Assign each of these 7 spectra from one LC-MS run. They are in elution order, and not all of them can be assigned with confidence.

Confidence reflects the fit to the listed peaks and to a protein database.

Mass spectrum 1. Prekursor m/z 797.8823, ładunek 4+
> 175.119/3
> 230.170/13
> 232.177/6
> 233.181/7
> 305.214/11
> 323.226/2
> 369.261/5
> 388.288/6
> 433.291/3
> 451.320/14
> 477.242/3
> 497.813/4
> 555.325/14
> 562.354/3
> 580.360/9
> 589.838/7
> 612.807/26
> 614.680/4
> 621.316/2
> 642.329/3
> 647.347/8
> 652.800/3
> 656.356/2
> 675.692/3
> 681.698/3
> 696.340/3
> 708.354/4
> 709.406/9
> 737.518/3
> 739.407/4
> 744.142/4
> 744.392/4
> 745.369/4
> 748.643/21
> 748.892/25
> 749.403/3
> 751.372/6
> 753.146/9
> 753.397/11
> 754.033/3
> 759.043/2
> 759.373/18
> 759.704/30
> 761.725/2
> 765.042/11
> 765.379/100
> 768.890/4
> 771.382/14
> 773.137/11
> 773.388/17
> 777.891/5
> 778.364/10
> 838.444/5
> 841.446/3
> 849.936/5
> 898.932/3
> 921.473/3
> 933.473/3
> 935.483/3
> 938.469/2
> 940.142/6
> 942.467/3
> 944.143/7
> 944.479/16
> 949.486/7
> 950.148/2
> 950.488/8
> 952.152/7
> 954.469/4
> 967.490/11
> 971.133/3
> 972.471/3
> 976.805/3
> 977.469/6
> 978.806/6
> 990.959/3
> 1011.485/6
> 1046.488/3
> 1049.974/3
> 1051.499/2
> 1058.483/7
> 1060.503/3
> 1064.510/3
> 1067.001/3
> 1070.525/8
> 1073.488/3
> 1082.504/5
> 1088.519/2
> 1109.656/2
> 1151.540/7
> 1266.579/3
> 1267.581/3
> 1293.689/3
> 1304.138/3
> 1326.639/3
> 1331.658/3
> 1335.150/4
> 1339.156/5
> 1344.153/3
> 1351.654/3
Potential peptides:
1. [TMTpro]-K[TMTpro]QEDS[Phospho]DK[TMTpro]DS[Phospho]DEEEEK[TMTpro] selected as M+1 [0.99]
Molecular formula: C102[13C]28H213N23[15N]8O55P2 | Calculated mass: 3186.5001 Da | Explained intensity: 26% | Bond coverage: 11 of 14 | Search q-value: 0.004 | Organism: Homo sapiens
Fragment ions:
* 773.388 = prec-H3PO4(4+) iso1
* 451.320 = y1
* 555.325 = b4(2+)
* 967.490 = y5
* 773.137 = prec-H3PO4(4+)
* 305.214 = intact tag
* 709.406 = y3
* 580.360 = y2
* 647.347 = b6-H3PO4(2+)
* 950.488 = y5-H2O iso1
* 949.486 = y5-H2O
* 589.838 = b5-H3PO4(2+)
* 1151.540 = y7-H3PO4
* 838.444 = y4
* 849.936 = y9-H3PO4(2+)
* 369.261 = b1(2+)
* 1082.504 = y6
* 497.813 = b3(2+)
* 1267.581 = y8-H3PO4 iso1
* 737.518 = b1
* 898.932 = y9(2+)
* 1266.579 = y8-H3PO4
* 696.340 = b6(2+)
* 1293.689 = b6-H3PO4
* 562.354 = y2-H2O
* 1064.510 = y6-H2O
* 990.959 = y11-H3PO4(2+)
* 433.291 = b2(2+)
* 1109.656 = b4

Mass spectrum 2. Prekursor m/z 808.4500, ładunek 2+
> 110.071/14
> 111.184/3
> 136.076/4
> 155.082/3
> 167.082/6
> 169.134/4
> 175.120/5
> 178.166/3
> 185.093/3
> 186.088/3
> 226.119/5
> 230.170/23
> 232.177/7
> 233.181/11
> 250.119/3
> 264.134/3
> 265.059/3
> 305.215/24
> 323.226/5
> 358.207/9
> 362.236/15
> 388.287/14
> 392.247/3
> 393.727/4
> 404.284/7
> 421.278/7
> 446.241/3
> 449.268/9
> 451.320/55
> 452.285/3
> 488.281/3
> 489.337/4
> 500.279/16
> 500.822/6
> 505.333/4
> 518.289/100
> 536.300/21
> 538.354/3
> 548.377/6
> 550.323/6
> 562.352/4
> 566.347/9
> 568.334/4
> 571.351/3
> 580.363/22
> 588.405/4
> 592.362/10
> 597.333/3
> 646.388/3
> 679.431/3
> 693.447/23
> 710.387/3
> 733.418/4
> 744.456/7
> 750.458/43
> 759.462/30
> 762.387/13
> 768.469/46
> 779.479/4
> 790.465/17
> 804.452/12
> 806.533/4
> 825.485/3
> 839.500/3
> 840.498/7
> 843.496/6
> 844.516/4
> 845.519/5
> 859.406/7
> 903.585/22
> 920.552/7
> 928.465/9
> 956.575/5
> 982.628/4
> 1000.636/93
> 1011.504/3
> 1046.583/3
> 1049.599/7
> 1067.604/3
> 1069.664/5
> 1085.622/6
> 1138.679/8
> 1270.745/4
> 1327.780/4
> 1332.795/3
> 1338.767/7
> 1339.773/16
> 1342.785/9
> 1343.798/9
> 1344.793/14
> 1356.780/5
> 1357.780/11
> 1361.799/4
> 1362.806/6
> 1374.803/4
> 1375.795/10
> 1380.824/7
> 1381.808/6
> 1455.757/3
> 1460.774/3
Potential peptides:
1. [TMTpro]-GSS[Phospho]PPLLEK[TMTpro] [0.99]
Molecular formula: C57[13C]14H121N12[15N]4O23P | Calculated mass: 1614.8879 Da | Explained intensity: 42% | Bond coverage: 8 of 8 | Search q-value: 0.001 | Organism: Homo sapiens
Fragment ions:
* 518.289 = b3-H3PO4
* 1000.636 = y6
* 451.320 = y1
* 759.462 = prec-H3PO4(2+)
* 305.215 = intact tag
* 693.447 = y3
* 580.363 = y2
* 903.585 = y5
* 362.236 = b1
* 449.268 = b2
* 421.278 = a2
* 500.822 = y6(2+)
* 550.323 = internal PPLLE
* 1069.664 = y7-H3PO4
* 806.533 = y4
* 562.352 = y2-H2O
* 982.628 = y6-H2O
* 825.485 = b6-H3PO4
* 1067.604 = b8-H3PO4

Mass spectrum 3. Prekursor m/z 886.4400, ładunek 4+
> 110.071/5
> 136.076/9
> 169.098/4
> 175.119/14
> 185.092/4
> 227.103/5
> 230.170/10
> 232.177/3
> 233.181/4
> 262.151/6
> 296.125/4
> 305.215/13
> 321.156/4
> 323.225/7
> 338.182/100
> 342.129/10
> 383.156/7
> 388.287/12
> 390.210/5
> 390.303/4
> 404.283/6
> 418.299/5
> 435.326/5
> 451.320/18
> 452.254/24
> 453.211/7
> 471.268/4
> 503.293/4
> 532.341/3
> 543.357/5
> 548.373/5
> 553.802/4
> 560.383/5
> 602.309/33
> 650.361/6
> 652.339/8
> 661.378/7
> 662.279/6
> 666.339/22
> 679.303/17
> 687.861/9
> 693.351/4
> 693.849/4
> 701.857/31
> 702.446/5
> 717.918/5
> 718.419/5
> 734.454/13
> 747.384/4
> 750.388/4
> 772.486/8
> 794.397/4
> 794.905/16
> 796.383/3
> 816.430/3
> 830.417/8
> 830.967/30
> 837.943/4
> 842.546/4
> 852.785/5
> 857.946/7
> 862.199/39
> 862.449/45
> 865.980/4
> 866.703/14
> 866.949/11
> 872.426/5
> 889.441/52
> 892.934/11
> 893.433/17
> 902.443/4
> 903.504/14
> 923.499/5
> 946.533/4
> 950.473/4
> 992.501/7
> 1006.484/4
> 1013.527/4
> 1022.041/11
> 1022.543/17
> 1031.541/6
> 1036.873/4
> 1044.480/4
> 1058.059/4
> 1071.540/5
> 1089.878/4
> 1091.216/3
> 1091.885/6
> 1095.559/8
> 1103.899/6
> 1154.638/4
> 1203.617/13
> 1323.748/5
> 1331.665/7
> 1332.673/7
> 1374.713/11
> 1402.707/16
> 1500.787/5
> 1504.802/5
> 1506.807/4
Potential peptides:
1. [TMTpro]-VRPMDGQDQAPSES[Phospho]PELK[TMTpro]PLPEDYR [0.85]
2. [TMTpro]-VRPMDGQDQAPS[Phospho]ESPELK[TMTpro]PLPEDYR [0.15]
Molecular formula: C138[13C]14H243N36[15N]4O52PS | Calculated mass: 3541.7409 Da | Explained intensity: 56% | Bond coverage: 15 of 24 | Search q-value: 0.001 | Organism: Homo sapiens
Fragment ions under the best match:
* 338.182 = y2
* 889.441 = y7
* 602.309 = b8(2+)
* 701.857 = b10(2+)
* 830.967 = y11(2+)
* 452.254 = b5(2+)
* 666.339 = b9(2+)
* 893.433 = b14-H3PO4(2+) iso1
* 679.303 = y5
* 1022.543 = y15-H3PO4(2+) iso1
* 1402.707 = b10
* 175.119 = y1
* 903.504 = b5
* 305.215 = intact tag
* 1203.617 = b8
* 892.934 = b14-H3PO4(2+)
* 1374.713 = a10
* 1022.041 = y15-H3PO4(2+)
* 342.129 = internal PED
* 136.076 = imm(Y)
* 772.486 = internal PELK[TMTpro]
* 453.211 = y3
* 1332.673 = b9 iso1
* 1331.665 = b9
* 661.378 = y8(2+)
* 662.279 = y5-NH3
* 404.283 = b1
* 227.103 = internal PE
* 543.357 = b2-NH3
* 718.419 = y9(2+) iso1
* 560.383 = b2
* 717.918 = y9(2+)
* 750.388 = b11(2+)
* 693.849 = b10-NH3(2+) iso1
* 693.351 = b10-NH3(2+)
* 321.156 = y2-NH3
* 185.092 = internal PS
* 169.098 = internal AP

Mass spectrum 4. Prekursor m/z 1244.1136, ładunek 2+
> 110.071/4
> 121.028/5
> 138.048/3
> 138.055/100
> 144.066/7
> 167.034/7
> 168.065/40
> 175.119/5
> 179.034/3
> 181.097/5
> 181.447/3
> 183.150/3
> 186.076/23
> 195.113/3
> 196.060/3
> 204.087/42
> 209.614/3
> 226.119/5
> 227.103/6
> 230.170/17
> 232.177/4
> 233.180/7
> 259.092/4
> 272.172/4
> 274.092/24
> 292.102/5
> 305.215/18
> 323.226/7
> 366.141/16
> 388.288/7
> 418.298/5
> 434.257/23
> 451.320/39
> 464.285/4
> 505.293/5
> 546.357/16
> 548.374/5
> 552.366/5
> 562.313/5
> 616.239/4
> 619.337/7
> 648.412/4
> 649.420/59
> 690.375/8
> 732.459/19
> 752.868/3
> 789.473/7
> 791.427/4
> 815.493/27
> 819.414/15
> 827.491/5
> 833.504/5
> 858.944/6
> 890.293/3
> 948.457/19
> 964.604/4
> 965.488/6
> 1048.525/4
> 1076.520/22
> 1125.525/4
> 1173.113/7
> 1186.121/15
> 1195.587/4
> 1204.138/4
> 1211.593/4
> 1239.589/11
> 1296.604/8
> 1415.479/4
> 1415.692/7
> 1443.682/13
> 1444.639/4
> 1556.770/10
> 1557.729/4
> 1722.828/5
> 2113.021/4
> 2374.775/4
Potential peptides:
1. [TMTpro]-EAGGAEEQYGFLTT[Phospho]PTK[TMTpro] [0.98]
Molecular formula: C95[13C]14H170N21[15N]4O38P | Calculated mass: 2486.2227 Da | Explained intensity: 37% | Bond coverage: 15 of 16 | Organism: Homo sapiens
Fragment ions:
* 649.420 = y3
* 451.320 = y1
* 434.257 = b1
* 1076.520 = b8
* 732.459 = y4-H3PO4
* 948.457 = b7
* 305.215 = intact tag
* 819.414 = b6
* 1443.682 = b11
* 1239.589 = b9
* 1556.770 = b12
* 690.375 = b5
* 1296.604 = b10
* 619.337 = b4
* 505.293 = b2
* 552.366 = y2
* 833.504 = y5-H3PO4
* 562.313 = b3
* 1048.525 = a8
* 1211.593 = a9
* 791.427 = a6

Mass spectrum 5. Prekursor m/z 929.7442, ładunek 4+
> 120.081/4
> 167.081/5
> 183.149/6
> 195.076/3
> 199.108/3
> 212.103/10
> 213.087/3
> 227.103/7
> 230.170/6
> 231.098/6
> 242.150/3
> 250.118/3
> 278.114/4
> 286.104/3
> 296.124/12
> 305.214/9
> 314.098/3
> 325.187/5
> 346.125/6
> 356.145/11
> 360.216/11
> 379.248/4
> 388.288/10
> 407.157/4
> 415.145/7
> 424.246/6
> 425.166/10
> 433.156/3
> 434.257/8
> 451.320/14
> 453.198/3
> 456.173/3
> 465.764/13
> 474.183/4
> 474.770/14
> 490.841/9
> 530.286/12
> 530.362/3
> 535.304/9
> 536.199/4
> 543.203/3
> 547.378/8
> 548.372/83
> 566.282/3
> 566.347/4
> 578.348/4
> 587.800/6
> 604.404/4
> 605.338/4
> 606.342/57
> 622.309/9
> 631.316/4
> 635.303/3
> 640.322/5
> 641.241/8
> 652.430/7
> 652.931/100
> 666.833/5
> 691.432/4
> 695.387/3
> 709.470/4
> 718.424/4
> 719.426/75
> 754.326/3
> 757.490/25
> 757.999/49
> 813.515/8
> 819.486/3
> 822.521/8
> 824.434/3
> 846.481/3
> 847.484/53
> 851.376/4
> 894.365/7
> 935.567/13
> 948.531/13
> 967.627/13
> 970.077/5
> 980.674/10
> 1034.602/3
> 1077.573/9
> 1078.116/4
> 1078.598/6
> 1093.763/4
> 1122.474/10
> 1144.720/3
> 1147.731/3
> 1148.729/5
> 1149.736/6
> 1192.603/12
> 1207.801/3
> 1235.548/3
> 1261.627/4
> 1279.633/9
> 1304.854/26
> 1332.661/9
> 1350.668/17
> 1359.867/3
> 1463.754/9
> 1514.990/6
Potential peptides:
1. [TMTpro]-ETAIQTEDSAISES[Phospho]PEEPLPNLK[TMTpro]PK[TMTpro] [0.99]
Molecular formula: C141[13C]21H267N32[15N]6O57P | Calculated mass: 3714.9427 Da | Explained intensity: 74% | Bond coverage: 21 of 24 | Organism: Homo sapiens
Fragment ions:
* 652.931 = y6(2+)
* 548.372 = y2
* 719.426 = b4
* 606.342 = b3
* 847.484 = b5
* 757.999 = y8(2+)
* 1304.854 = y6
* 757.490 = internal PNLK[TMTpro]
* 1350.668 = b10
* 451.320 = y1
* 948.531 = b6
* 967.627 = internal PLPNLK[TMTpro]
* 935.567 = y11(2+)
* 1192.603 = b8
* 356.145 = internal PEE
* 980.674 = y3
* 212.103 = internal PN
* 1463.754 = b11
* 535.304 = b2
* 1279.633 = b9
* 305.214 = intact tag
* 490.841 = y3(2+)
* 1077.573 = b7
* 1332.661 = b10-H2O
* 547.378 = y4(2+)
* 813.515 = y9-H2O(2+)
* 822.521 = y9(2+)
* 434.257 = b1
* 227.103 = internal PE
* 346.125 = internal TED
* 1514.990 = y8
* 231.098 = internal TE
* 970.077 = y12-H3PO4(2+)
* 325.187 = internal LPN
* 691.432 = a4
* 1261.627 = b9-H2O
* 1078.116 = y14-H3PO4(2+)
* 578.348 = a3
* 709.470 = y7(2+)
* 604.404 = y5(2+)
* 1093.763 = y4
* 474.183 = internal QTED
* 1034.602 = y13-H3PO4(2+)
* 199.108 = internal PE-CO
* 213.087 = internal TE-H2O
* 242.150 = internal IQ
* 566.282 = internal PEEPL
* 530.362 = y2-H2O
* 819.486 = a5
* 433.156 = internal TEDS
* 453.198 = internal PEEP
* 1207.801 = y5

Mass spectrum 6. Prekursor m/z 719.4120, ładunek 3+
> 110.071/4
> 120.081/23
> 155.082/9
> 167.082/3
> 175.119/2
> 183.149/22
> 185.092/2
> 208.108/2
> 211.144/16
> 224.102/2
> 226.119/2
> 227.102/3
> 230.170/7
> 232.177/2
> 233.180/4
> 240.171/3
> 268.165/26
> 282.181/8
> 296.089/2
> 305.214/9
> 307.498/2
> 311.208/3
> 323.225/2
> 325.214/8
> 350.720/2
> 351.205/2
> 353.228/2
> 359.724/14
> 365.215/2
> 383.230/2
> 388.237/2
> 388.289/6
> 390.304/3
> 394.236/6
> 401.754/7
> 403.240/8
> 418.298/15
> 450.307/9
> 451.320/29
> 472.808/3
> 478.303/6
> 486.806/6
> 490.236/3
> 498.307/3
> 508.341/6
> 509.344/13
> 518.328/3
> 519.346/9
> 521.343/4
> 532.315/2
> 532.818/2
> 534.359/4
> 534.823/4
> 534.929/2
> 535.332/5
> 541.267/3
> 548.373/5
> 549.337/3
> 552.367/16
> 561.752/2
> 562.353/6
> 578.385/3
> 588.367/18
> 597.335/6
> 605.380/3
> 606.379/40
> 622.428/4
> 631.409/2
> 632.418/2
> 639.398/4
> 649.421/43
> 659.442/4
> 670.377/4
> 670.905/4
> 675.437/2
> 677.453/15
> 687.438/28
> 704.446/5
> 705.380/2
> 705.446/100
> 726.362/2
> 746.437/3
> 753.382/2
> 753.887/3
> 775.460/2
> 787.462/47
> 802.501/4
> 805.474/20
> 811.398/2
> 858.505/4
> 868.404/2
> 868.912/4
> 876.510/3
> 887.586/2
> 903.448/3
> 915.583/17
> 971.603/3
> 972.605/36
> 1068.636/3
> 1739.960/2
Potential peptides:
1. [TMTpro]-ITSVPLGPLASS[Phospho]PTK[TMTpro] [0.98]
Molecular formula: C82[13C]14H165N18[15N]4O30P | Calculated mass: 2155.2151 Da | Explained intensity: 64% | Bond coverage: 11 of 14 | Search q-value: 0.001 | Organism: Homo sapiens
Fragment ions:
* 705.446 = b4
* 649.421 = y3
* 606.379 = b3
* 972.605 = b7
* 451.320 = y1
* 687.438 = b4-H2O
* 268.165 = internal PLG
* 183.149 = internal PL-CO
* 805.474 = y5-H3PO4
* 588.367 = b3-H2O
* 915.583 = b6
* 552.367 = y2
* 211.144 = internal PL
* 677.453 = a4
* 418.298 = b1
* 359.724 = y4-H3PO4(2+)
* 155.082 = internal GP
* 305.214 = intact tag
* 519.346 = b2
* 325.214 = y3(2+)
* 403.240 = y5-H3PO4(2+)
* 282.181 = internal PLA
* 478.303 = internal PLGPL
* 534.359 = y2-H2O
* 802.501 = b5
* 549.337 = internal PLGPLA
* 390.304 = a1
* 903.448 = y5
* 876.510 = y6-H3PO4
* 578.385 = a3
* 887.586 = a6
* 631.409 = y3-H2O
* 365.215 = internal PLGP

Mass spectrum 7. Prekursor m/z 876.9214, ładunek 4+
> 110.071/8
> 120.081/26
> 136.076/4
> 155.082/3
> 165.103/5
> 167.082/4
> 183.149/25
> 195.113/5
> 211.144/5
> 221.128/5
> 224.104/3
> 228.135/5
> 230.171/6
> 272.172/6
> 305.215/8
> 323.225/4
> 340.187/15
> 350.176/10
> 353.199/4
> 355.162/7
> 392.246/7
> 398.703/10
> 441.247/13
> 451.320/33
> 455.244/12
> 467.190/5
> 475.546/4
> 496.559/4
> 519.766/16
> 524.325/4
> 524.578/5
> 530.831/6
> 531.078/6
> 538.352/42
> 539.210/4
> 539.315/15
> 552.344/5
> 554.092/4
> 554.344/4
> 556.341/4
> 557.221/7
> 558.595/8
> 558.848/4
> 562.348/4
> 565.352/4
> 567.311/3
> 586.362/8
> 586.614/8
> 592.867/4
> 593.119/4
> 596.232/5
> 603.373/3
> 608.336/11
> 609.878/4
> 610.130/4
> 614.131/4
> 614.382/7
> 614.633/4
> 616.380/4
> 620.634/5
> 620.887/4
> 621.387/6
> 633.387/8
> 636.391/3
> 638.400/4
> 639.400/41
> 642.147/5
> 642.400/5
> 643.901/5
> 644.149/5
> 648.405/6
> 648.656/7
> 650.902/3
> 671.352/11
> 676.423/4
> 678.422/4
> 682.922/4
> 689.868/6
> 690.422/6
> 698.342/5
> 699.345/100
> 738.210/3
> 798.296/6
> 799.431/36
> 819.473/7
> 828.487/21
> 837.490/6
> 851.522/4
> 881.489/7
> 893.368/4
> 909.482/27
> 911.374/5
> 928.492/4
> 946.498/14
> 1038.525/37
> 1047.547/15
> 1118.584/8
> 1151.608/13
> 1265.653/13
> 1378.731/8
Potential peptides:
1. [TMTpro]-SFC[Carbamidomethyl]PIELNINGS[Phospho]PGAESDLATFC[Carbamidomethyl]TSK[TMTpro] selected as M+1 [0.60]
2. [TMTpro]-SFC[Carbamidomethyl]PIELNIN[Deamidated]GSPGAES[Phospho]DLATFC[Carbamidomethyl]TSK[TMTpro] [0.30]
3. [TMTpro]-SFC[Carbamidomethyl]PIELNINGSPGAES[Phospho]DLATFC[Carbamidomethyl]TSK[TMTpro] selected as M+1 [0.10]
Organism: Homo sapiens
Fragment ions under the best match:
* 699.345 = b3
* 538.352 = y2
* 639.400 = y3
* 1038.525 = b6
* 799.431 = y4
* 451.320 = y1
* 909.482 = b5
* 120.081 = imm(F)
* 183.149 = internal PI-CO
* 539.315 = b2
* 340.187 = internal PIE
* 1047.547 = y6
* 946.498 = y5
* 1265.653 = b8
* 1151.608 = b7
* 671.352 = a3
* 1118.584 = y7
* 1378.731 = b9
* 305.215 = intact tag
* 392.246 = b1
* 557.221 = internal PGAESD
* 881.489 = a5
* 355.162 = internal PGAE
* 621.387 = y3-H2O
* 228.135 = internal LN
* 211.144 = internal PI
* 928.492 = y5-H2O
* 155.082 = internal PG
* 567.311 = internal PIELN

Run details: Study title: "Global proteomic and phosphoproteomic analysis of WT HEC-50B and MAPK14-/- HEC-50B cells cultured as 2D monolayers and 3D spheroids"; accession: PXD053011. The sample is from Homo sapiens. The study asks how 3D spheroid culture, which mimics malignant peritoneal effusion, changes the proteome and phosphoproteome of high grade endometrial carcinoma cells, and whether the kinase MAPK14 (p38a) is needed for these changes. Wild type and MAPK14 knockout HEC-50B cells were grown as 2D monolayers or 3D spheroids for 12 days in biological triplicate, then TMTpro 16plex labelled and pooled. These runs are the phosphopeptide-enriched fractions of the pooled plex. Digestion enzyme: trypsin. MS2 spectra: HCD, acquired on Orbitrap Exploris 480.